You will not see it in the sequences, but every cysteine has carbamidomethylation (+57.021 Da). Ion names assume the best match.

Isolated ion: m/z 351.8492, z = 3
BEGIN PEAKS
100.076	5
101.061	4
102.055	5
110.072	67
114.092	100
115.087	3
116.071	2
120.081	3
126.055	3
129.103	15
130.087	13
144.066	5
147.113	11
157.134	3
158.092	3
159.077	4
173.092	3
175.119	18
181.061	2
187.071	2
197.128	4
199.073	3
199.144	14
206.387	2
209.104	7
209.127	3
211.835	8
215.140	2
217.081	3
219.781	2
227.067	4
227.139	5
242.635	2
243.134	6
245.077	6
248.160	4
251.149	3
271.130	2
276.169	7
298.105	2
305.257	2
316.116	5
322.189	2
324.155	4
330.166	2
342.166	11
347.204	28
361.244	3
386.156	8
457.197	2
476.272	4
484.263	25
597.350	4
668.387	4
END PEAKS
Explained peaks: {"175.12": "y1", "276.17": "y2", "347.20": "y3", "484.26": "y4", "242.64": "y4^2", "597.35": "y5", "668.39": "y6", "271.13": "b2", "386.16": "b3", "457.20": "b4", "158.09": "y1-NH3", "114.09": "a1", "243.13": "a2", "159.08": "int DA-CO", "173.09": "int AT", "187.07": "int DA", "209.10": "int HA", "217.08": "int ED-CO", "227.07": "int ED-H2O", "245.08": "int ED", "251.15": "int LH", "298.11": "int EDA-H2O", "316.12": "int EDA", "322.19": "int ALH", "102.06": "E immonium", "110.07": "H immonium"}
ID: (ac)-VEDALHATR
P(correct): 0.90
Elemental formula: C44H72N14O16 | Bond coverage: 7 of 8 | Protein match: Chaperonin GroEL (groEL, Q0KDR7) | Protein positions: 396-404 | Species: Cupriavidus necator | Measured neutral mass: 1052.526 Da

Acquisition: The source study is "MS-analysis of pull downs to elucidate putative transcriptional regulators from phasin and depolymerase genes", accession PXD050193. Material from Cupriavidus necator H16 was analysed. Experimental condition: strain: Re2058/pCB113 (derived from H16); material: promoter pull-down eluate from crude protein extract; medium: mineral salts medium with canola oil and urea; treatment: promoter DNA pull-down. The protein sample was treated with trypsin for digestion. MS instrument: Q Exactive HF. Charge deconvolution was applied to those fragments whose charge was readable.